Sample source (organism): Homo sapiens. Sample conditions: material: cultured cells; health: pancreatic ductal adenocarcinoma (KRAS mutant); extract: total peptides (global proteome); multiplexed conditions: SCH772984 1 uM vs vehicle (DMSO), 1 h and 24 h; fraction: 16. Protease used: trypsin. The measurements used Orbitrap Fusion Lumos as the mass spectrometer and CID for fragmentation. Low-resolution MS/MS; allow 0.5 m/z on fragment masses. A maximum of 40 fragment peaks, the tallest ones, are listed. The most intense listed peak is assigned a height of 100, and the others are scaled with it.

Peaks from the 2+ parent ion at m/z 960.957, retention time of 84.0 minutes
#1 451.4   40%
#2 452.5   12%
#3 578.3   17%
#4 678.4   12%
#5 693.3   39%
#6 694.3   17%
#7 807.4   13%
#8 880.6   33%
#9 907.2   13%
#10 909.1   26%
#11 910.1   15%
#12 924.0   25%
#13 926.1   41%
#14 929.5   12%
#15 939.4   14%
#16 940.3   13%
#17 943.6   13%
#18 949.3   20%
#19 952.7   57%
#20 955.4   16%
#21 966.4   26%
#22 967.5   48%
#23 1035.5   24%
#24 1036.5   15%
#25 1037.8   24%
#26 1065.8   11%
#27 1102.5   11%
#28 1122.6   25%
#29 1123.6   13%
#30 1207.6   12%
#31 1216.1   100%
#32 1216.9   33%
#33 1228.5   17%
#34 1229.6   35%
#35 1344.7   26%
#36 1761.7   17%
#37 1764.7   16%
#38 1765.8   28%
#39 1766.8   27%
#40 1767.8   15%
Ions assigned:
mz,ion
966.4,y9
1228.5,y11
578.3,b3
693.3,b4
955.4,b6
1102.5,b7
949.3,y9-NH3
694.3,b4+i
Peptide call: (+304.21)-GTDDFDFAGSFQGPR
Posterior probability: 90%
Lower-ranked matches: none in contention
PTMs: a TMTpro tag on the N-terminus; Theoretical neutral mass: 1919.8974 Da; Explained intensity: 17%; Bond coverage: 4 of 14; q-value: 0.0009; Protein: CCAAT/enhancer-binding protein zeta (CEBPZ, Q03701); Location: 950-964; Organism: Homo sapiens